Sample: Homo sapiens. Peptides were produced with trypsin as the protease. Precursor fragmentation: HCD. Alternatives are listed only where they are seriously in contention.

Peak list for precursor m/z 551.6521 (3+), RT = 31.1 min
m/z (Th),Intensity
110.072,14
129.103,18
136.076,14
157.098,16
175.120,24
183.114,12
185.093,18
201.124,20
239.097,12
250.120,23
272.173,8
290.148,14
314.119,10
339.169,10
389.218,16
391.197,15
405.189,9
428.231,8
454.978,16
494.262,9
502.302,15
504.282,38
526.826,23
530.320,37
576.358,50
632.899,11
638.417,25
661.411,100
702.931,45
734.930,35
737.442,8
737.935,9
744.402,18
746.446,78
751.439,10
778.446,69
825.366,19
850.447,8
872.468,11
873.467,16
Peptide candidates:
- PSM[Oxidation]GLVANTKPIRPR [0.99]
Precursor mass error: +9.2 ppm
Backbone bonds with an ion: 9 of 14
Residues the ladder does not order: A7-K10, P11-R13
Peak identities:
mz,ion
157.098,a2
175.120,y1
185.093,b2
272.173,y2
314.119,b3-H2O
526.826,y9^2
530.320,precursor-CH4SO^3
576.358,y10^2
632.899,y11^2
638.417,y5
661.411,y12^2
702.931,y13-CH4SO^2
734.930,y13^2
746.446,y14-CH4SO^2
778.446,y14^2